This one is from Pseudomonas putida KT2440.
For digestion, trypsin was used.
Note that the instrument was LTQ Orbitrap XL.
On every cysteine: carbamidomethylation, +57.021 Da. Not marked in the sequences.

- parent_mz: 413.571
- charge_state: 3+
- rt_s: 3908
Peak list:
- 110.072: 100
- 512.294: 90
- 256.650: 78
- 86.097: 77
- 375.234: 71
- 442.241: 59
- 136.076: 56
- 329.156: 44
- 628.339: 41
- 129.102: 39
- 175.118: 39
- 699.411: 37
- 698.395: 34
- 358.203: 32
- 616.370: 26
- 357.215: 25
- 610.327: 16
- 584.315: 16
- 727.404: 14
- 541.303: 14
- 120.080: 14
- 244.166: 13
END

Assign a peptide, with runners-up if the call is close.
RGDIVSVHSLR (99%)

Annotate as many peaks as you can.
175.118 -> y(1); 375.234 -> y(3); 512.294 -> y(4); 256.650 -> y(4)^2; 698.395 -> y(6); 329.156 -> b(3); 442.241 -> b(4); 541.303 -> b(5); 628.339 -> b(6); 727.404 -> b(7); 358.203 -> y(3)-17; 610.327 -> b(6)-18; 699.411 -> a(7); 86.097 -> immonium L/I; 110.072 -> immonium H

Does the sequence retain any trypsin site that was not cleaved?
1, namely after R1.